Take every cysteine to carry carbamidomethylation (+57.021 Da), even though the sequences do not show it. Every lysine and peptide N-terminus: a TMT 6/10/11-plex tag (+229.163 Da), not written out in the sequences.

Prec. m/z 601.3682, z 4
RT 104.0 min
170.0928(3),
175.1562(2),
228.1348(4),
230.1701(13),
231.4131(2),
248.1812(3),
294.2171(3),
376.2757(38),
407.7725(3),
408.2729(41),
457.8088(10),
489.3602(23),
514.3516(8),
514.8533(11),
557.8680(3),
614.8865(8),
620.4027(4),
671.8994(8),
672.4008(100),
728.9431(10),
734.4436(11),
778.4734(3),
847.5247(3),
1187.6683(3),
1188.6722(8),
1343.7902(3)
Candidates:
* KLDVLSNDLVINMIK (99%)
Modifications: only the fixed ones | Formula: C100[13C]12H195N22[15N]3O29S | Mass error: -6.2 ppm | Matched intensity: 87% | Bonds covered: 13 of 14 | Protein match: Fructose-1,6-bisphosphatase 1 (fbp1b, Q7T337) | Location: 73-87 | Protein's organism: Danio rerio | Observed mass: 2401.444 Da
Explained peaks: 672.4008 b_8^2, 408.2729 b_3^2, 376.2757 y_1, 489.3602 y_2, 230.1701 intact tag, 734.4436 y_4, 728.9431 b_9^2, 457.8088 b_4^2, 614.8865 b_7^2, 514.3516 b_5^2, 620.4027 y_3, 228.1348 internal-IN, 778.4734 b_10^2, 1343.7902 b_8, 847.5247 y_5, 557.8680 b_6^2, 294.2171 b_1^2

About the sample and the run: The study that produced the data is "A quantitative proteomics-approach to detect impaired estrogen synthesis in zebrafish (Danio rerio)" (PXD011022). The specimen is from Danio rerio. Recorded for this sample: material: liver; time: 21 days exposure. Digestion of the proteins employed trypsin. Instrument used: Q Exactive.